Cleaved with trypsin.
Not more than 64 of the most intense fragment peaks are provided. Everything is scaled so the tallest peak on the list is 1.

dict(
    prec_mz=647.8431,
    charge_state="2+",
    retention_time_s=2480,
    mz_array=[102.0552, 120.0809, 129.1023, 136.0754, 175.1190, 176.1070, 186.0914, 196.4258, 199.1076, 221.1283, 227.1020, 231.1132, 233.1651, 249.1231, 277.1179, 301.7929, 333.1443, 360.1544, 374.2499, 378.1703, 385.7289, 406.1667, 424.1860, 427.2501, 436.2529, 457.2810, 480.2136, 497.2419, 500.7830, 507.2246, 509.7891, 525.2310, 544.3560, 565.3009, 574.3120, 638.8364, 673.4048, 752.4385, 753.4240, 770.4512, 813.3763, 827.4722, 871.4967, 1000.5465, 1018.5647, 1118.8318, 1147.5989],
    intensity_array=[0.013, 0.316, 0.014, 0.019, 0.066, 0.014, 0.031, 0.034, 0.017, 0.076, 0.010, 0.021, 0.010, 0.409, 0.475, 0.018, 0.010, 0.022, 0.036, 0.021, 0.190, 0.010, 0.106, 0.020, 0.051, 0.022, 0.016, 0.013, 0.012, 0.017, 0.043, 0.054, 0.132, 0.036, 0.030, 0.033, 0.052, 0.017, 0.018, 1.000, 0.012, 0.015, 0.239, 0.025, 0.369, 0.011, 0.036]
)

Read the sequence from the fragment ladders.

Given a precursor m/z of 647.8431 and a charge of 2+, the neutral mass equals 1293.672 Da.

y fragments, read from the C-terminus, starting with one water and one proton (19.018):
y1 175.1190: +156.1012 = R
y3 374.2499: +199.1309 = maybe A + K; order not shown
y5 544.3560: +170.1061 = maybe A + V, or G + L/I; order not shown
y6 673.4048: +129.0488 = E
y7 770.4512: +97.0464 = P
y8 871.4967: +101.0455 = T
y9 1018.5647: +147.0680 = F
y10 1147.5989: +129.0342 = E
From the final y ion to the full peptide (MH+): 147.08 = F

b ladder as read from the N-terminus, with a proton (1.007) as the base:
b2 277.1179: +276.1106 = maybe E + F; order not shown
b3 424.1860: +147.0681 = F
b4 525.2310: +101.0450 = T

Result: FEFTPE[gap 170.1061][gap 199.1309]R, incomplete where a mass is shown.

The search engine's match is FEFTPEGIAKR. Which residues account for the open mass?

170.1061 = GI (calculated 170.106)
199.1309 = AK (calculated 199.132)
The whole peptide comes to 1293.672 Da, against 1293.672 measured.

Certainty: 99%
Matched peaks: Imm-E = 102.0552, Imm-F = 120.0809, y(1) = 175.1190, int. TP = 199.1076, int. PE = 227.1020, a(2) = 249.1231, b(2) = 277.1179, y(3) = 374.2499, y(7)^2+ = 385.7289, b(3) = 424.1860, y(8)-H2O^2+ = 427.2501, y(8)^2+ = 436.2529, a(4) = 497.2419, y(9)-H2O^2+ = 500.7830, b(4)-H2O = 507.2246, y(9)^2+ = 509.7891, b(4) = 525.2310, y(5) = 544.3560, y(10)-H2O^2+ = 565.3009, y(10)^2+ = 574.3120, precursor-H2O^2+ = 638.8364, y(6) = 673.4048, y(7)-H2O = 752.4385, y(7)-NH3 = 753.4240, y(7) = 770.4512, y(8) = 871.4967, y(9)-H2O = 1000.5465, y(9) = 1018.5647, y(10) = 1147.5989